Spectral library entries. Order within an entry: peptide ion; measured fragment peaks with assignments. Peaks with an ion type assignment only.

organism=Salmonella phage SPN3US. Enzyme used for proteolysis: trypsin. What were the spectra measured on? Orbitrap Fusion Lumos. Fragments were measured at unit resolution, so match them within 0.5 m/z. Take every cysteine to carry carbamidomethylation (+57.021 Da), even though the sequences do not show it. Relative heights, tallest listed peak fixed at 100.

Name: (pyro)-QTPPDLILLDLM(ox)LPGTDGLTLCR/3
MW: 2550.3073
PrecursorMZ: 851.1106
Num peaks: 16
175.1 12 y1
310.1 58 b3
522.2 37 b5
545.3 47 y10 2+ or b10 2+
549.3 16 y4
601.6 15 y11 2+ or b11 2+
635.3 42 b6
719.3 20 y6
748.4 24 b7
834.4 17 y7
861.4 16 b8
893.6 18 y16-H2O 2+
992.4 16 y9
1071.5 14 b10-H2O or y10-H2O
1089.5 100 y10 or b10
1202.5 17 y11 or b11
Reliability: firm